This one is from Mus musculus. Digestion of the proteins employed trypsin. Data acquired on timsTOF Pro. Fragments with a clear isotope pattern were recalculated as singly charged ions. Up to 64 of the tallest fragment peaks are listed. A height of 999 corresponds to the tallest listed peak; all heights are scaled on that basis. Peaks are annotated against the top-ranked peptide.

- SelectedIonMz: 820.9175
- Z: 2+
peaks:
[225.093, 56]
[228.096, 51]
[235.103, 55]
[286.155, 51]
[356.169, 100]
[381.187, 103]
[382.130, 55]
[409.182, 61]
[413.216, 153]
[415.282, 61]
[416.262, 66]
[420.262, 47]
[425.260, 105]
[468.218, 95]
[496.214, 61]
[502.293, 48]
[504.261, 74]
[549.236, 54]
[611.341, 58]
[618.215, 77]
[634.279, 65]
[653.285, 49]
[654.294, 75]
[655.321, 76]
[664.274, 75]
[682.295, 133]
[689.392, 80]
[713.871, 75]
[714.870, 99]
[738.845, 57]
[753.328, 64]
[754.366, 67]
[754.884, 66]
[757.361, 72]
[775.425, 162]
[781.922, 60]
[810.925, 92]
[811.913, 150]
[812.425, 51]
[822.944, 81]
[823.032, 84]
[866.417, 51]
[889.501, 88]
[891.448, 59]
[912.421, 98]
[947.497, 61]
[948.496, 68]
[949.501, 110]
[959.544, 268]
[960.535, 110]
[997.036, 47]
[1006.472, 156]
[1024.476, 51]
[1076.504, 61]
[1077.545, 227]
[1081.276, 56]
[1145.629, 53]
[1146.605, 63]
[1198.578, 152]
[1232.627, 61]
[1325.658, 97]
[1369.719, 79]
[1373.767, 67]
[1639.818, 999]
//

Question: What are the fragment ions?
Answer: y4 = 504.26, y7 +SAI = 775.43, y9 +AL = 959.54, y10 +W = 1145.63, y12 +HS = 1369.72, y13++ +G = 713.87, b4 = 409.18, b5 +S = 496.21, b6 +W = 682.30, b7 +A = 753.33, b8 +L = 866.42, b10 +SA = 1024.48, b6-H2O = 664.27, b9-H2O++ = 468.22, b10-H2O = 1006.47, b14-H2O++ = 738.85, a4 = 381.19, precursor-H2O++ = 811.91

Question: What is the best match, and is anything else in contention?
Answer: {"VDGHSWALSAIDELK": "firm"}

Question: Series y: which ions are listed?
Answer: y4, y7, y9, y10, y12 and y13.

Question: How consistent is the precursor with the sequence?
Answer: Expected m/z 820.9176; deviation -0.1 ppm.